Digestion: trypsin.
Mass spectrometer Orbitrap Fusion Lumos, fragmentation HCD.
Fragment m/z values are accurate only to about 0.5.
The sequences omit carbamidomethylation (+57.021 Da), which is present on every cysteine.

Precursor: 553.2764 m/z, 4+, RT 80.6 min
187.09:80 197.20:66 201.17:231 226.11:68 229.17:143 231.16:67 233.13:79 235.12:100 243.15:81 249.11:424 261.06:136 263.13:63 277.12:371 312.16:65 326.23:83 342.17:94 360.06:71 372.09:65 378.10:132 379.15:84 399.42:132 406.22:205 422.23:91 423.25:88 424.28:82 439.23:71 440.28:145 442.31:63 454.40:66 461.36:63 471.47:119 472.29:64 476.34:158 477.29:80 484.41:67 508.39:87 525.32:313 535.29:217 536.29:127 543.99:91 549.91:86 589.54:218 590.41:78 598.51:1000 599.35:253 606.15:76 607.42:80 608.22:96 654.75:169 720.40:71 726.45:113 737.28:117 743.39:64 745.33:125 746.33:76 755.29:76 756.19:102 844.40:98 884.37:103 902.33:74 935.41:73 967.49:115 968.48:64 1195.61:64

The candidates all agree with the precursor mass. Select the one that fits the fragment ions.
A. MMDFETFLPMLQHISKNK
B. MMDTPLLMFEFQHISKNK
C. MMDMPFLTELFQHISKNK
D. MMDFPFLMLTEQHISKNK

It's A: MMDFETFLPMLQHISKNK. Matched fragment ions of the b and y series: 18 for A, 9 for B, 12 for C and 11 for D.

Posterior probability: 99%
Matched peaks: 598.51 [y10(2+)] | 525.32 [b4] | 589.54 [y5 or y10-H2O(2+)] | 654.75 [y11(2+)] | 476.34 [y4] | 261.06 [y2] | 399.42 [y10(3+)] | 378.10 [b3] | 737.28 [b6-H2O] | 967.49 [y8] | 726.45 [y6] | 884.37 [b7-H2O] | 235.12 [a2] | 549.91 [y9(2+)] | 243.15 [y2-H2O] | 755.29 [b6] | 902.33 [b7] | 360.06 [b3-H2O] | 484.41 [y8(2+)] | 968.48 [y8+i] | 1195.61 [y10] | 263.13 [b2]